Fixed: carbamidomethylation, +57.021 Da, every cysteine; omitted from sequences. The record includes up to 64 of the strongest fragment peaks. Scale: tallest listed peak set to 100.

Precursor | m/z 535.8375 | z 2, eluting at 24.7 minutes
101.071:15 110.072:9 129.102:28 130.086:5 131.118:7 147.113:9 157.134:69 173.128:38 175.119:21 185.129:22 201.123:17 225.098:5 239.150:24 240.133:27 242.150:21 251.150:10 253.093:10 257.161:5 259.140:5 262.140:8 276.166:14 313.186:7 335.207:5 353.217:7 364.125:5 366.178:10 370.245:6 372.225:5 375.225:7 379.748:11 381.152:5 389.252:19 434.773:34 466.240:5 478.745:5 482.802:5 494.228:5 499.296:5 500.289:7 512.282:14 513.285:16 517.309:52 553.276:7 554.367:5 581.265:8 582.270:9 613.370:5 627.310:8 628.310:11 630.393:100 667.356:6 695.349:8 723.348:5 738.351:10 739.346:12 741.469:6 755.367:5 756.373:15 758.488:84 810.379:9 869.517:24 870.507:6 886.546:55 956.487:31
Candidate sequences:
1. ALQKLQLTR, 99%
Formula: C47H87N15O13 | Precursor mass error: -0.3 ppm | Cleavages seen: 7 of 8 | Observed mass: 1069.660 Da
Identified fragments:
imm Q 101.071
a2+ 157.134
y1+ 175.119
b2+ 185.129
int LQ 242.150
int QK 257.161
y2-NH3+ 259.140
y2+ 276.166
b3+ 313.186
int LQK 370.245
y3-NH3+ 372.225
y6++ 379.748
y3+ 389.252
y7-H2O++ 434.773
y4-H2O+ 499.296
y4+ 517.309
b5+ 554.367
y5-NH3+ 613.370
y5+ 630.393
y6+ 758.488
y7-NH3+ 869.517
y7+ 886.546
Further peaks fit a co-eluting peptide: ISLQDHLDK/2 at m/z 534.79, with y1+ 147.113, b2+ 201.123, y2+ 262.140, y3+ 375.225, y4+ 512.282, y5+ 627.310, y6+ 755.367

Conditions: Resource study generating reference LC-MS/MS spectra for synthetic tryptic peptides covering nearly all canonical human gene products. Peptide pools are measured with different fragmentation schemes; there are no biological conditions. Recorded for this sample: run type: standard. The data were collected using HCD fragmentation. No biological sample was used; the peptides were synthesised.